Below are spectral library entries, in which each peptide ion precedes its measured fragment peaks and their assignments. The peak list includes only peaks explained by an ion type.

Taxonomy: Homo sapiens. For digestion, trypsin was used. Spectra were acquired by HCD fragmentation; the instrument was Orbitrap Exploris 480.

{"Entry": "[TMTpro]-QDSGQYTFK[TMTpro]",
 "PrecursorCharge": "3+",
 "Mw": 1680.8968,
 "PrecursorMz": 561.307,
 "peakList": [[120.081,24.8,"F immonium"],[136.076,100.0,"Y immonium"],[145.061,3.2,"SG internal"],[186.088,10.6,"GQ internal"],[237.124,7.7,"YT-CO internal"],[247.108,7.8,"YT-H2O internal"],[265.118,7.5,"YT internal"],[299.698,5.9,"y2^2"],[305.215,6.9,"whole tag"],[422.749,3.8,"y4-H2O^2"],[433.274,17.3,"b1"],[451.320,90.1,"y1"],[548.300,29.6,"b2"],[598.389,74.2,"y2"],[635.333,31.1,"b3"],[674.341,4.4,"b4-H2O"],[692.354,26.3,"b4"],[699.436,42.3,"y3"],[792.417,15.2,"a5"],[820.412,78.4,"b5"],[844.492,5.3,"y4-H2O"],[862.499,12.3,"y4"],[955.488,3.7,"a6"],[983.473,7.1,"b6"],[1066.512,4.0,"b7-H2O"]]}
Confidence in the match: 99%

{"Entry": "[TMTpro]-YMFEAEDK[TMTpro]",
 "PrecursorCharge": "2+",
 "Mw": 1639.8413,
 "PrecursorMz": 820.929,
 "peakList": [[120.081,14.4,"F immonium"],[305.215,50.7,"whole tag"],[440.281,22.2,"a1"],[451.321,100.0,"y1"],[468.280,78.6,"b1"],[566.345,47.8,"y2"],[599.321,51.3,"b2"],[695.389,26.8,"y3"],[746.389,42.1,"b3"],[766.428,63.2,"y4"],[811.920,19.7,"precursor-H2O^2"],[812.411,16.3,"precursor-NH3^2"],[847.437,8.2,"a4"],[875.430,49.6,"b4"],[895.468,31.9,"y5"],[946.472,20.8,"b5"],[1042.534,42.8,"y6"],[1075.500,37.4,"b6"],[1173.578,56.1,"y7"],[1190.531,82.2,"b7"]]}
Confidence in the match: 99%

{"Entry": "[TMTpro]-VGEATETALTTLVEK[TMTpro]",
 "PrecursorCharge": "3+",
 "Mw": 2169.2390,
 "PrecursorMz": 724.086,
 "peakList": [[305.215,3.5,"whole tag"],[404.285,6.5,"b1"],[451.320,54.3,"y1"],[562.356,12.3,"a3"],[580.363,96.8,"y2"],[590.348,8.7,"b3"],[661.388,20.0,"b4"],[679.431,100.0,"y3"],[744.423,6.2,"b5-H2O"],[762.431,16.4,"b5"],[792.517,27.9,"y4"],[891.477,18.6,"b6"],[893.563,17.7,"y5"],[974.512,8.1,"b7-H2O"],[992.521,14.8,"b7"],[994.615,13.8,"y6"],[1045.547,7.2,"b8-H2O"],[1063.558,38.1,"b8"],[1176.640,13.1,"b9"]]}
Confidence in the match: 99%